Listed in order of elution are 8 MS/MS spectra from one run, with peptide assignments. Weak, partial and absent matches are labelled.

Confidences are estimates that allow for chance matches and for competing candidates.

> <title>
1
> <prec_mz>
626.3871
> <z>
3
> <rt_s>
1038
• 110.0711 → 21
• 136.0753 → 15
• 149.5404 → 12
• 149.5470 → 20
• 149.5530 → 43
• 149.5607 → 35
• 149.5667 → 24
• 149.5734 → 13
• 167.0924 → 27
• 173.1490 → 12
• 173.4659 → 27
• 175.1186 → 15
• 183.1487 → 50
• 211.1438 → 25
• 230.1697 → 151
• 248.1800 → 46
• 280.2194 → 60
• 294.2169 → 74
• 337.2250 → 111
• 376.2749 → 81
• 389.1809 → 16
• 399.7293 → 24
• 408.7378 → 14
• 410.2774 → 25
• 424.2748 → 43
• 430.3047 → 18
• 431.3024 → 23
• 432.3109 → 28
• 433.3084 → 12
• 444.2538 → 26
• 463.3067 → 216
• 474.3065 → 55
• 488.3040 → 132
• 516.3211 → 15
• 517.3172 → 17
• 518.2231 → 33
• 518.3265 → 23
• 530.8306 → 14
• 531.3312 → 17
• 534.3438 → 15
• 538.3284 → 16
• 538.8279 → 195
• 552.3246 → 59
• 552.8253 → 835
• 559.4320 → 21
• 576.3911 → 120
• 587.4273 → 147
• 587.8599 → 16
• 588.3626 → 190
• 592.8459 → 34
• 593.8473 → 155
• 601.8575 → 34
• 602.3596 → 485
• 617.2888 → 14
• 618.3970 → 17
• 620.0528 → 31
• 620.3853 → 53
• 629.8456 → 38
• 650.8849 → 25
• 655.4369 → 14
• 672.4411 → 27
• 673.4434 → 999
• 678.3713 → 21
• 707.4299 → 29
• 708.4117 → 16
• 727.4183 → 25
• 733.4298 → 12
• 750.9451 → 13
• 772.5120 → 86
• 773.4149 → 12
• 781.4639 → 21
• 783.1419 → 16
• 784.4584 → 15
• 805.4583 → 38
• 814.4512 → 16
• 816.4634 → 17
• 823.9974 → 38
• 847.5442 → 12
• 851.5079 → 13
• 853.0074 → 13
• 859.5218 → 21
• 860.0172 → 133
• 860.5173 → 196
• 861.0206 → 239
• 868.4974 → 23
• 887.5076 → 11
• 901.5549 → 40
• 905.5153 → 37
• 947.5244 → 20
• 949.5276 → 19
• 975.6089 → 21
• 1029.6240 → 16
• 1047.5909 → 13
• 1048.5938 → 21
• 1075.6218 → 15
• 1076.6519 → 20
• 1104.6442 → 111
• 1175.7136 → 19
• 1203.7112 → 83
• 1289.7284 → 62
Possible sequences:
1. (+229.16)-K(+229.16)PYQEVPLSK(+229.16) isolated at M+1 (99%)
Modifications: a TMT 6/10/11-plex tag on the N-terminus, a TMT 6/10/11-plex tag on K1 and a TMT 6/10/11-plex tag on K10
Fragment matches: 136.0753 immonium Y, 183.1487 internal PL-CO, 211.1438 internal PL, 230.1697 tag ion, 294.2169 b1 2+, 337.2250 y4 2+, 376.2749 y1, 389.1809 internal PYQ, 424.2748 b3 2+, 463.3067 y2, 488.3040 b4 2+, 518.2231 internal PYQE, 552.8253 b5 2+, 559.4320 a1, 576.3911 y3, 587.4273 b1, 593.8473 b6-NH3 2+, 602.3596 b6 2+, 617.2888 internal PYQEV, 620.0528 prec-H2O 3+, 620.3853 prec-H2O 3+ isotope, 650.8849 b7 2+, 655.4369 y4-H2O, 673.4434 y4, 707.4299 b8 2+, 750.9451 b9 2+, 772.5120 y5, 847.5442 b3, 901.5549 y6, 975.6089 b4, 1076.6519 a5, 1104.6442 b5, 1175.7136 a6, 1203.7112 b6, 1289.7284 y9

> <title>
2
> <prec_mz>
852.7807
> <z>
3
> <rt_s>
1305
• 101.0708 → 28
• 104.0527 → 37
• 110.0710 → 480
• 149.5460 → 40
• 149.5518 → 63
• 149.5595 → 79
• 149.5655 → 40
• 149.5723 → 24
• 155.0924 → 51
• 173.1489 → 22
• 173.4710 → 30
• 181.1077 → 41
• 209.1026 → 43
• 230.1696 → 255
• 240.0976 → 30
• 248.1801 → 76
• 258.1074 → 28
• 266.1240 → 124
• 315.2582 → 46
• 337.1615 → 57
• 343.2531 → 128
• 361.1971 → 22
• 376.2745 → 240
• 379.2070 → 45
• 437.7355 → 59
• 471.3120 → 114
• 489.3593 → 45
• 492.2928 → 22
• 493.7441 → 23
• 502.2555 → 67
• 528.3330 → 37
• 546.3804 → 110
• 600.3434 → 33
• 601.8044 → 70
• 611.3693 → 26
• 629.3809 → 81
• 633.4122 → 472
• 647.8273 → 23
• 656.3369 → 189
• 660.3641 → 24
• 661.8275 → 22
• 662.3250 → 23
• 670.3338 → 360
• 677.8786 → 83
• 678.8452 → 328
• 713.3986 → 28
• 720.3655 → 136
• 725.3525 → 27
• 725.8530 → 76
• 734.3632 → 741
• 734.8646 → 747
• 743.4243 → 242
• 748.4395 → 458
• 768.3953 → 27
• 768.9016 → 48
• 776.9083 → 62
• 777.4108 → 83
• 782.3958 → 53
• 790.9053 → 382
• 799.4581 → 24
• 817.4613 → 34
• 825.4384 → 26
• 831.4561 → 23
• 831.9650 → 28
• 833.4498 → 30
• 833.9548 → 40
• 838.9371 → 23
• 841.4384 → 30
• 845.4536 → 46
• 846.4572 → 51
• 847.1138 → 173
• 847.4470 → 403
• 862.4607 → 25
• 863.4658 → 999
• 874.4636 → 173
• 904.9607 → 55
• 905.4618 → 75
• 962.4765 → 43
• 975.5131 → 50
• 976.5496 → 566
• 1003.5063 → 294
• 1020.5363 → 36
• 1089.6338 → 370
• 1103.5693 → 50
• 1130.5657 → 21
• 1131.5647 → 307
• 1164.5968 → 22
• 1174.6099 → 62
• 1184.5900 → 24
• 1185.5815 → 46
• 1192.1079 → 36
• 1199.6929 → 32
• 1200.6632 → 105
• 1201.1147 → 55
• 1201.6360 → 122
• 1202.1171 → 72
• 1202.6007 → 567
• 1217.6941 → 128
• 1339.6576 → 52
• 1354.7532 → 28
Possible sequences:
1. (+229.16)-LQGTNMEQAHQLIN(+0.98)DSGLK(+229.16) (90%)
Modifications: a TMT 6/10/11-plex tag on the N-terminus, deamidation on N14 and a TMT 6/10/11-plex tag on K19
Fragment matches: 101.0708 immonium Q, 104.0527 immonium M, 110.0710 immonium H, 181.1077 internal AH-CO, 209.1026 internal AH, 230.1696 tag ion, 240.0976 internal EQ-H2O, 258.1074 internal EQ, 266.1240 internal HQ, 315.2582 a1, 337.1615 internal QAH, 343.2531 b1, 376.2745 y1, 379.2070 internal HQL, 471.3120 b2, 489.3593 y2, 492.2928 internal HQLI, 528.3330 b3, 546.3804 y3, 600.3434 y9-H2O 2+, 611.3693 b4-H2O, 629.3809 b4, 633.4122 y4, 670.3338 b10 2+, 677.8786 y10 2+, 713.3986 y11 2+, 725.3525 b11-H2O 2+, 725.8530 b11-NH3 2+, 734.3632 b11 2+, 734.8646 b11 2+ isotope, 743.4243 b5, 748.4395 y5, 782.3958 b12-NH3 2+, 790.9053 b12 2+, 838.9371 b13-NH3 2+, 845.4536 y6-H2O, 847.1138 prec-NH3 3+, 847.4470 b13 2+, 863.4658 y6, 874.4636 b6, 904.9607 b14 2+, 905.4618 b14 2+ isotope, 962.4765 b15 2+, 975.5131 a7, 976.5496 y7, 1003.5063 b7, 1089.6338 y8, 1103.5693 a8, 1131.5647 b8, 1174.6099 a9, 1184.5900 b9-H2O, 1185.5815 b9-NH3, 1200.6632 y9-NH3, 1202.6007 b9, 1217.6941 y9, 1339.6576 b10, 1354.7532 y10

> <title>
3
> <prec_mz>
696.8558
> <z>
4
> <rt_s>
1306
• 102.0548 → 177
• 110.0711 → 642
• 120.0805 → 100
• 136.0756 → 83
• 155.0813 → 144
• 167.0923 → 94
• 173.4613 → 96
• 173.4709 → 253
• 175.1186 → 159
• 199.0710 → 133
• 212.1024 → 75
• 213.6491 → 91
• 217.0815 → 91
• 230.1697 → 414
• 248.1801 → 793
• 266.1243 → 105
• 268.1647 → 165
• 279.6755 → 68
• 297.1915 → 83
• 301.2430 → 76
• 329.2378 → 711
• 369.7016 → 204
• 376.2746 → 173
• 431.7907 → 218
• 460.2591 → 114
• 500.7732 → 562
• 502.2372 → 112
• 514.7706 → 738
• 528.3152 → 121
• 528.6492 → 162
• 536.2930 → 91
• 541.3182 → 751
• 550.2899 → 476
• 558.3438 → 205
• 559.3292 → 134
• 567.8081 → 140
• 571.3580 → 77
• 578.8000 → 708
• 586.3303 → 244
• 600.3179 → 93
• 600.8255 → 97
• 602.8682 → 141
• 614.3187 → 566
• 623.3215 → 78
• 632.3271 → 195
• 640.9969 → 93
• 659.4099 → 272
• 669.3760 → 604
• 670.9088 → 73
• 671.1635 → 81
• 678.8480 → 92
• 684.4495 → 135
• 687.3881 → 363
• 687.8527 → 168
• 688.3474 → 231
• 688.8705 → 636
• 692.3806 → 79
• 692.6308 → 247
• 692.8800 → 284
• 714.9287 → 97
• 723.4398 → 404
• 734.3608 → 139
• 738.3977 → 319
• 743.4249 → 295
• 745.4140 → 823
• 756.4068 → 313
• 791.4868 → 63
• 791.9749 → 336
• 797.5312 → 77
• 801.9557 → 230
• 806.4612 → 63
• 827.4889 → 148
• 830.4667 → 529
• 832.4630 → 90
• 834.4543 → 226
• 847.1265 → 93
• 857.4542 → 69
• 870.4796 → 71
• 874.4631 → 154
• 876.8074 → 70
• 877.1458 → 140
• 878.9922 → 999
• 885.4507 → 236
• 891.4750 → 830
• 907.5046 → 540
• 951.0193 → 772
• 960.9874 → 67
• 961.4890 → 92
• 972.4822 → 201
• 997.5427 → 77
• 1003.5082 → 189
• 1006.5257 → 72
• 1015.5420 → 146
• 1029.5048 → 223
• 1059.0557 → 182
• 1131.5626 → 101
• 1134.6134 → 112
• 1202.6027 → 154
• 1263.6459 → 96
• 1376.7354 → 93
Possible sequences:
1. (+229.16)-TEVQFGHAGAFAN(+0.98)SQLETAAM(+15.99)K(+229.16) isolated at M+1 (70%)
2. (+229.16)-TEVQFGHAGAFANSQ(+0.98)LETAAM(+15.99)K(+229.16) isolated at M+1 (15%)
3. other (15%)
Fragment matches under the best match: 102.0548 immonium E, 110.0711 immonium H, 120.0805 immonium F, 230.1697 tag ion, 266.1243 internal GHA, 376.2746 y1, 460.2591 b2, 514.7706 b7 2+, 541.3182 b3-H2O, 550.2899 b8 2+, 559.3292 b3, 578.8000 b9 2+, 614.3187 b10 2+, 669.3760 b4-H2O, 678.8480 b11-H2O 2+, 687.3881 b4, 687.8527 b11 2+, 806.4612 a5, 834.4543 b5, 891.4750 b6

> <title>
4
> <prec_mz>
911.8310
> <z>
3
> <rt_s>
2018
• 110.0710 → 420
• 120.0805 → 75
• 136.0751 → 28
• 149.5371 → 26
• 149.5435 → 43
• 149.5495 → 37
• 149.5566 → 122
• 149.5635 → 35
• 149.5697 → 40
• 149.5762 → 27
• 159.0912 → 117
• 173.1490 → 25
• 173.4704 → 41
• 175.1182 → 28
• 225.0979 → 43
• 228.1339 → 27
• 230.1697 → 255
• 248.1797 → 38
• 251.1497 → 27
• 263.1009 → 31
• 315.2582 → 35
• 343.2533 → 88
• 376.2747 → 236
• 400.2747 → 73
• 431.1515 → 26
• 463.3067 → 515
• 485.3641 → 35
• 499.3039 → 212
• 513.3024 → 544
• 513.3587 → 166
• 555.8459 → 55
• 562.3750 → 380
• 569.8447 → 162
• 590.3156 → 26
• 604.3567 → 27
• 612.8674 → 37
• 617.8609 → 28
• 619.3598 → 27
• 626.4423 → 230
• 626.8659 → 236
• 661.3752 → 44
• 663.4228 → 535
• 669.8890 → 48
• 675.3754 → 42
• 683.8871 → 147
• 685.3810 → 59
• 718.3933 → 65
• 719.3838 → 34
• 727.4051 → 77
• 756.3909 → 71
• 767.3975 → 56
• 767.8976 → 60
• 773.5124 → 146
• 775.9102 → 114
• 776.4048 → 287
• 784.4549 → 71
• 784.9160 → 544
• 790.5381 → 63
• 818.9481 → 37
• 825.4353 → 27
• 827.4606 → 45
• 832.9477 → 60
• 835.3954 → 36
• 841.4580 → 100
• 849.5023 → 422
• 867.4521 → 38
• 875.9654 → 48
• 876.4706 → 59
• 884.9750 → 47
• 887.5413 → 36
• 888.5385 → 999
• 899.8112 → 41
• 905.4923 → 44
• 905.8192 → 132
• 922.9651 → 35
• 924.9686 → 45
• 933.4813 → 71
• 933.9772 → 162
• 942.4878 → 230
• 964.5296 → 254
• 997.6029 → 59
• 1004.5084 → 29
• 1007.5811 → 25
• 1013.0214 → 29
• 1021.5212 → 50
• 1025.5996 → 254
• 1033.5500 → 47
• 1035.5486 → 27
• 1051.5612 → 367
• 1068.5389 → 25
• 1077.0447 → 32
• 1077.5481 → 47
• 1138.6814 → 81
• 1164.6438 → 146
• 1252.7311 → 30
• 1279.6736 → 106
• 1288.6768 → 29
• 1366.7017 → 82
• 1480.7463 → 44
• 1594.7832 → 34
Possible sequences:
1. (+229.16)-LGILFDHLNNSDLSDWTVSK(+229.16) isolated at M+1 (99%)
Modifications: a TMT 6/10/11-plex tag on the N-terminus and a TMT 6/10/11-plex tag on K20
Fragment matches: 110.0710 immonium H, 120.0805 immonium F, 159.0912 immonium W, 228.1339 internal LN, 230.1697 tag ion, 251.1497 internal HL, 263.1009 internal FD, 315.2582 a1, 343.2533 b1, 376.2747 y1, 400.2747 b2, 431.1515 internal NNSD, 463.3067 y2, 485.3641 a3, 513.3024 b7 2+, 513.3587 b3, 562.3750 y3, 569.8447 b8 2+, 617.8609 b9-H2O 2+, 626.4423 b4, 626.8659 b9 2+, 663.4228 y4, 675.3754 b10-NH3 2+, 683.8871 b10 2+, 718.3933 b11-H2O 2+, 727.4051 b11 2+, 773.5124 b5, 775.9102 b12-H2O 2+, 776.4048 b12-NH3 2+, 784.9160 b12 2+, 832.9477 b13-NH3 2+, 841.4580 b13 2+, 849.5023 y5, 875.9654 b14-H2O 2+, 876.4706 b14-H2O 2+ isotope, 884.9750 b14 2+, 888.5385 b6, 905.4923 prec-H2O 3+, 905.8192 prec-NH3 3+, 922.9651 y14 2+, 933.4813 b15-H2O 2+, 933.9772 b15-NH3 2+, 942.4878 b15 2+, 964.5296 y6, 997.6029 a7, 1007.5811 b7-H2O, 1025.5996 b7, 1033.5500 y7-H2O, 1051.5612 y7, 1077.0447 b17-H2O 2+, 1077.5481 b17-H2O 2+ isotope, 1138.6814 b8, 1164.6438 y8, 1252.7311 b9, 1279.6736 y9, 1366.7017 y10, 1480.7463 y11, 1594.7832 y12

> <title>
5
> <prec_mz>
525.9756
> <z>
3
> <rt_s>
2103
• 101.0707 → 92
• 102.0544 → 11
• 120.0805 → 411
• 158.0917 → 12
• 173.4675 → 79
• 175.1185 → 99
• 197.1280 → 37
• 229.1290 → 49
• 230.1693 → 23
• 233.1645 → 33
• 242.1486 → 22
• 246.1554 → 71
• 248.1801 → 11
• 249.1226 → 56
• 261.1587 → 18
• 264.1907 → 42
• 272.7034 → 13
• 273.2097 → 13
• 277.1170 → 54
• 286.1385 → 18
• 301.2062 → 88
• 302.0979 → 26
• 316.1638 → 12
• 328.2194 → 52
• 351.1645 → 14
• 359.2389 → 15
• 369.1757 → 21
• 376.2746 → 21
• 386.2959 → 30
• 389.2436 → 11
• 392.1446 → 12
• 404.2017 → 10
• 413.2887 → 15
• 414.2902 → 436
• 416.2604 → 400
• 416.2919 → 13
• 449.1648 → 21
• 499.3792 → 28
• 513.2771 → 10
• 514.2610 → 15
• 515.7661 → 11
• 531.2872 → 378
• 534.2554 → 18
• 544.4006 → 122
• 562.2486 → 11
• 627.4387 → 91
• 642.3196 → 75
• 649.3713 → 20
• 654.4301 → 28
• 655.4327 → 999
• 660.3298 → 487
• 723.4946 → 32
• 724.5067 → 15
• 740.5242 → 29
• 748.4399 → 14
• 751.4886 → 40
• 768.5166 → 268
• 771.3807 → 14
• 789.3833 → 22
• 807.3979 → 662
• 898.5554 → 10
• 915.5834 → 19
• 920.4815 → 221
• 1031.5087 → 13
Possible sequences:
1. (+229.16)-ALLQIFEDGIAR isolated at M+1 (99%)
Modifications: a TMT 6/10/11-plex tag on the N-terminus
Fragment matches: 101.0707 immonium Q, 102.0544 immonium E, 120.0805 immonium F, 158.0917 y1-NH3, 175.1185 y1, 229.1290 y2-NH3, 230.1693 tag ion, 233.1645 internal IF-CO, 242.1486 internal LQ, 246.1554 y2, 249.1226 internal FE-CO, 261.1587 internal IF, 273.2097 a1, 277.1170 internal FE, 286.1385 internal DGI, 301.2062 b1, 302.0979 internal EDG, 359.2389 y3, 386.2959 a2, 392.1446 internal FED, 404.2017 y7 2+, 414.2902 b2, 416.2604 y4, 449.1648 internal FEDG, 499.3792 a3, 513.2771 y5-H2O, 514.2610 y5-NH3, 515.7661 y9-H2O 2+, 531.2872 y5, 627.4387 a4, 642.3196 y6-H2O, 655.4327 b4, 660.3298 y6, 740.5242 a5, 751.4886 b5-NH3, 768.5166 b5, 789.3833 y7-H2O, 807.3979 y7, 898.5554 b6-NH3, 915.5834 b6, 920.4815 y8, 1031.5087 y9-NH3

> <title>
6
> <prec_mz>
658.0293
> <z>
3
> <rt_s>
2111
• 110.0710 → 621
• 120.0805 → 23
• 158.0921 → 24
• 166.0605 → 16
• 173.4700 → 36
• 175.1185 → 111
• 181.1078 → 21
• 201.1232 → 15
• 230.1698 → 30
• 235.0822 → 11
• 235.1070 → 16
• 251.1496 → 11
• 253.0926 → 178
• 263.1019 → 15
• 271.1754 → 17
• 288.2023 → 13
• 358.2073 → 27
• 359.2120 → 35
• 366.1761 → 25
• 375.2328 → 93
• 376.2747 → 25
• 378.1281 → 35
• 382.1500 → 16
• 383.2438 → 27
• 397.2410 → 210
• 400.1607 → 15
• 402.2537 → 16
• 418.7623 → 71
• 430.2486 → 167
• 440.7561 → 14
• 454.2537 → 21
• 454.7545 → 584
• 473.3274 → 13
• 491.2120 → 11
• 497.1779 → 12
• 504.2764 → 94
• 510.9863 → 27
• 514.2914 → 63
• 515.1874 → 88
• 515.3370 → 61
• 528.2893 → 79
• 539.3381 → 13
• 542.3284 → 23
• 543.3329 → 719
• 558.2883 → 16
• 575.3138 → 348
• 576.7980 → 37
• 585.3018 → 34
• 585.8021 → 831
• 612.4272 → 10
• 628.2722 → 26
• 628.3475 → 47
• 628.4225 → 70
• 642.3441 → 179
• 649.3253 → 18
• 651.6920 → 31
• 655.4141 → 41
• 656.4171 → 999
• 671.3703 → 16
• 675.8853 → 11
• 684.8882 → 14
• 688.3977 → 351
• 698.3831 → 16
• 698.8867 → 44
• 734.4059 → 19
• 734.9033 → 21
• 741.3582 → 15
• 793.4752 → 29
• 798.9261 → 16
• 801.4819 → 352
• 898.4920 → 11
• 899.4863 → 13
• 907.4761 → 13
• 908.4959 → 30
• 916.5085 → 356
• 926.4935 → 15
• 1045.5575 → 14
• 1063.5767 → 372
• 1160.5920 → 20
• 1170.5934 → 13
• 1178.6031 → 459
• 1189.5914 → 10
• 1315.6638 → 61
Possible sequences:
1. (+229.16)-EALIHDFDLLAESLR isolated at M+1 (99%)
Modifications: a TMT 6/10/11-plex tag on the N-terminus
Fragment matches: 110.0710 immonium H, 120.0805 immonium F, 158.0921 y1-NH3, 175.1185 y1, 201.1232 internal SL, 230.1698 tag ion, 235.1070 internal DF-CO, 251.1496 internal IH, 253.0926 internal HD, 263.1019 internal DF, 271.1754 y2-NH3, 288.2023 y2, 358.2073 y3-NH3, 359.2120 b1, 366.1761 internal IHD, 375.2328 y3, 378.1281 internal DFD, 397.2410 b5 2+, 400.1607 internal HDF, 402.2537 a2, 430.2486 b2, 454.7545 b6 2+, 491.2120 internal DFDL, 504.2764 y4, 515.1874 internal HDFD, 515.3370 a3, 528.2893 b7 2+, 543.3329 b3, 558.2883 y5-NH3, 575.3138 y5, 576.7980 b8-H2O 2+, 585.8021 b8 2+, 628.4225 a4, 642.3441 b9 2+, 649.3253 y11-H2O 2+, 651.6920 prec-H2O 3+, 656.4171 b4, 671.3703 y6-NH3, 688.3977 y6, 698.8867 b10 2+, 734.4059 b11 2+, 734.9033 b11 2+ isotope, 793.4752 b5, 798.9261 b12 2+, 801.4819 y7, 898.4920 y8-H2O, 899.4863 y8-NH3, 908.4959 b6, 916.5085 y8, 1045.5575 y9-H2O, 1063.5767 y9, 1160.5920 y10-H2O, 1170.5934 b8, 1178.6031 y10, 1315.6638 y11

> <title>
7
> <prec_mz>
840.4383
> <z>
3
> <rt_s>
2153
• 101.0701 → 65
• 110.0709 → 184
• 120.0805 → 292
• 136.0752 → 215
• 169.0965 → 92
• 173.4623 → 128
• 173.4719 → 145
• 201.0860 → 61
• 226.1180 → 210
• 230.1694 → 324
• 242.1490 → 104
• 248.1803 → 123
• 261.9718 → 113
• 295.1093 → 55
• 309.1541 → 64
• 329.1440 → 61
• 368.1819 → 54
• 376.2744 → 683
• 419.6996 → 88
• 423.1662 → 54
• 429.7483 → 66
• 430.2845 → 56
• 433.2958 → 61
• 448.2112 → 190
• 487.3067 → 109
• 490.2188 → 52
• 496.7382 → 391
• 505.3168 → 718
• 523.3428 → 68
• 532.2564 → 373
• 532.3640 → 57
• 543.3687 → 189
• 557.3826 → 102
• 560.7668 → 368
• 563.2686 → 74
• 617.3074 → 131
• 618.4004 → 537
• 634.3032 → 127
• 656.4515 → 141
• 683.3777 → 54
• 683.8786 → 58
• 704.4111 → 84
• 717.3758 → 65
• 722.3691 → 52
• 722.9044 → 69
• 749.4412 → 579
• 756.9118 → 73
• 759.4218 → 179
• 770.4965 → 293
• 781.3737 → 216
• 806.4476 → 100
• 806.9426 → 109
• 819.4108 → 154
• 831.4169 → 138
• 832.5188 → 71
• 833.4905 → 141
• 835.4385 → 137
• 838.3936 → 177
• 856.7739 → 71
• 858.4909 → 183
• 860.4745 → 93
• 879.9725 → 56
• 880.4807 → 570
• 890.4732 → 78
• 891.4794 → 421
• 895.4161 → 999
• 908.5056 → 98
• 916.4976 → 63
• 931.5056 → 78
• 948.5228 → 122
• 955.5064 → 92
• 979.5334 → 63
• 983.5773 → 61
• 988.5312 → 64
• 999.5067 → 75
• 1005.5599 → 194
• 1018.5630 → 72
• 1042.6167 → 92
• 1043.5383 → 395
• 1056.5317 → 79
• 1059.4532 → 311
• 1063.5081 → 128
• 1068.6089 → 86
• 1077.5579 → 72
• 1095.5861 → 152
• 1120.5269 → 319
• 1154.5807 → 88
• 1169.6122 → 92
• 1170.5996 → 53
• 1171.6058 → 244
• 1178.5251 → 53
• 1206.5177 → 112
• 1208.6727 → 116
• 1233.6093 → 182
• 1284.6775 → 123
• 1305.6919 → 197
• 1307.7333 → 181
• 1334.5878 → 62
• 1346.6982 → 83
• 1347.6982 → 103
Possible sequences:
1. (+229.16)-M(+15.99)ADAFGGPAGLLQYMMIEK(+229.16) isolated at M+2 (99%)
Modifications: a TMT 6/10/11-plex tag on the N-terminus, oxidation on M1 and a TMT 6/10/11-plex tag on K19
Fragment matches: 101.0701 immonium Q, 120.0805 immonium F, 136.0752 immonium Y, 169.0965 internal PA, 226.1180 internal GPA, 230.1694 tag ion, 242.1490 internal LQ, 295.1093 internal YM, 376.2744 y1, 423.1662 internal QYM, 487.3067 y2-H2O, 505.3168 y2, 563.2686 b3, 618.4004 y3, 634.3032 b4, 717.3758 b5-CH4SO, 749.4412 y4, 781.3737 b5, 831.4169 b7-CH4SO, 838.3936 b6, 880.4807 y5, 895.4161 b7, 999.5067 b9-CH4SO, 1043.5383 y6, 1056.5317 b10-CH4SO, 1063.5081 b9, 1120.5269 b10, 1154.5807 y7-NH3, 1169.6122 b11-CH4SO, 1171.6058 y7, 1233.6093 b11, 1284.6775 y8, 1346.6982 b12, 1347.6982 b12 isotope

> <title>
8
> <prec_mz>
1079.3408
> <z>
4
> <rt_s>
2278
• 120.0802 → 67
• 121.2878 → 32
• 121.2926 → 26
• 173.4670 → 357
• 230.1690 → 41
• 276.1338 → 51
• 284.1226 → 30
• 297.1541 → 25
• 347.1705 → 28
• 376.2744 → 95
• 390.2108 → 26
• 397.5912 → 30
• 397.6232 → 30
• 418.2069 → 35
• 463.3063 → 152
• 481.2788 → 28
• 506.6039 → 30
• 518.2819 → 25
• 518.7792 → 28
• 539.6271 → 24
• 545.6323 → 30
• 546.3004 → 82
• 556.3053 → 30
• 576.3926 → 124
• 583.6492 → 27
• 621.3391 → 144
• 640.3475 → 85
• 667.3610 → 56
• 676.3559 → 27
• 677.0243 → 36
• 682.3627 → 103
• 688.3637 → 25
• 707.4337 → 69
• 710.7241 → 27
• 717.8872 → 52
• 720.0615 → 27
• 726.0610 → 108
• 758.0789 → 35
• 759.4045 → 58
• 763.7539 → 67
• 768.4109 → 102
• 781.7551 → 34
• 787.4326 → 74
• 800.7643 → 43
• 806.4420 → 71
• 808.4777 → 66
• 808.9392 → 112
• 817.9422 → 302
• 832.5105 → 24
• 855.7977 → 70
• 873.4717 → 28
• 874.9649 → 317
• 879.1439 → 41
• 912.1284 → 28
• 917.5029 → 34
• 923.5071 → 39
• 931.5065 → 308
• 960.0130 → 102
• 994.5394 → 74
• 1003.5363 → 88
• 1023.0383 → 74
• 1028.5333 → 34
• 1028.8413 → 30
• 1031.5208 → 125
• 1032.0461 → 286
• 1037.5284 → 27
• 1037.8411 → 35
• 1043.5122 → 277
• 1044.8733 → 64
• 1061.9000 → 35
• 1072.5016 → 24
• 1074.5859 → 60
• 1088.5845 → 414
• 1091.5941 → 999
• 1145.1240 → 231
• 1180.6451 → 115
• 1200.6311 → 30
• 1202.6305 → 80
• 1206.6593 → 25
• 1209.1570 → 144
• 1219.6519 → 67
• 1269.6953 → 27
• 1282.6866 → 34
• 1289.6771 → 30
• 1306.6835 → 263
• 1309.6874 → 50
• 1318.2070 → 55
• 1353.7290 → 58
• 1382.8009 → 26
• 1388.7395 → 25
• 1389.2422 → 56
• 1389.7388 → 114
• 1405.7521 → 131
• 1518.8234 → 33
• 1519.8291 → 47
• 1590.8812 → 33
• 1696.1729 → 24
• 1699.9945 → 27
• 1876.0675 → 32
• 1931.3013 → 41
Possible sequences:
1. (+229.16)-K(+229.16)DMSDGLQTTVNLGSGLIAGFAAAIVSQP(+15.99)ADTMLSK(+229.16) isolated at M+3 (98%)
Modifications: a TMT 6/10/11-plex tag on the N-terminus, a TMT 6/10/11-plex tag on K1, oxidation on P29 and a TMT 6/10/11-plex tag on K36
Fragment matches: 120.0802 immonium F, 230.1690 tag ion, 276.1338 internal AGF, 347.1705 internal AGFA, 376.2744 y1, 463.3063 y2, 518.2819 b5 2+, 518.7792 b5 2+ isotope, 576.3926 y3, 667.3610 b8 2+, 707.4337 y4, 717.8872 b9 2+, 759.4045 b10-H2O 2+, 768.4109 b10 2+, 808.4777 y5, 808.9392 b11-H2O 2+, 817.9422 b11 2+, 874.9649 b12 2+, 923.5071 y6, 931.5065 b13 2+, 960.0130 b14 2+, 994.5394 y7, 1003.5363 b15 2+, 1023.0383 b16-H2O 2+, 1032.0461 b16 2+, 1088.5845 b17 2+, 1145.1240 b18 2+, 1180.6451 b19 2+, 1200.6311 b20-NH3 2+, 1209.1570 b20 2+, 1282.6866 b21 2+, 1309.6874 b22-NH3 2+, 1318.2070 b22 2+, 1353.7290 b23 2+, 1388.7395 y26 2+, 1389.2422 b24 2+, 1389.7388 b24 2+ isotope

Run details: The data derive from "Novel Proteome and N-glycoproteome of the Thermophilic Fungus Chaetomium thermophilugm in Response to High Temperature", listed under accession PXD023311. Source organism: Thermochaetoides thermophila. Sample details: strain: CGMCC 3.17990; material: mycelium; medium: CCM medium; time: 3 days growth; temperature: 30, 50 and 55 °C mixed in one TMT set; fraction: 16. Proteolysis: trypsin. How were the spectra acquired? On Q Exactive Plus, using HCD.